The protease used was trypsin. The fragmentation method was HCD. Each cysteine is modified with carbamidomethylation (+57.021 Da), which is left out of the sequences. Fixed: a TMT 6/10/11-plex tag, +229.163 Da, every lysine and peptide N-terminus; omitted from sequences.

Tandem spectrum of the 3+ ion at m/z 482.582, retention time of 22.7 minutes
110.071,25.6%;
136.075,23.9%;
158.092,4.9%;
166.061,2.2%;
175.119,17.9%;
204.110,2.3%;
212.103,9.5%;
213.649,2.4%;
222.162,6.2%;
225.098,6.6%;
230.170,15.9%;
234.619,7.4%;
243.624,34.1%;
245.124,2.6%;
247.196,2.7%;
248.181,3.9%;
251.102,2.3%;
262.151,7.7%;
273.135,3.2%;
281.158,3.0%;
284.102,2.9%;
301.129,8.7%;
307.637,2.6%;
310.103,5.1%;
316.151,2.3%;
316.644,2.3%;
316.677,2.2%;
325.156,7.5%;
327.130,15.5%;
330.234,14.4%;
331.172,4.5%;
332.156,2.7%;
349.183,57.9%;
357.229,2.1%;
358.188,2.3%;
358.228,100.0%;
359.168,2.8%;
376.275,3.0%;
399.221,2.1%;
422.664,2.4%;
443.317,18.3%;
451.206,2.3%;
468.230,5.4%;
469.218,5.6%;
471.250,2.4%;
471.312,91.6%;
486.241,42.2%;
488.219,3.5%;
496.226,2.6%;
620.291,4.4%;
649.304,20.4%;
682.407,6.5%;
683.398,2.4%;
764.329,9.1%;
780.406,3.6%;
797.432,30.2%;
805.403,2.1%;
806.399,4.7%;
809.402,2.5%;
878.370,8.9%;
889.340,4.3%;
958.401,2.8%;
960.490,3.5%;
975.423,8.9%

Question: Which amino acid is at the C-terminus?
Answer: Arginine [R].

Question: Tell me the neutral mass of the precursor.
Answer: First m/z − 1.00728, then × 3: 1444.724 Da.

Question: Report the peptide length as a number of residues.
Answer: Peptide length = 10 residues.

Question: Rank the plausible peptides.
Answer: QIPNDYHSSR (99%)

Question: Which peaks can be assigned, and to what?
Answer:
mz,ion
110.071,immonium H
136.075,immonium Y
158.092,y1-NH3
175.119,y1
212.103,internal PN
225.098,internal HS
230.170,tag ion
234.619,y4-H2O++
243.624,y4++
245.124,y2-NH3
262.151,y2
273.135,internal YH-CO
301.129,internal YH
316.151,y5-H2O++
316.644,y5-NH3++
325.156,y5++
327.130,internal PND
330.234,a1
331.172,y3-H2O
332.156,y3-NH3
349.183,y3
358.228,b1
443.317,a2
468.230,y4-H2O
469.218,y4-NH3
471.312,b2
486.241,y4
488.219,y8++
649.304,y5
682.407,b4
764.329,y6
780.406,b5-NH3
797.432,b5
878.370,y7
958.401,y8-NH3
960.490,b6
975.423,y8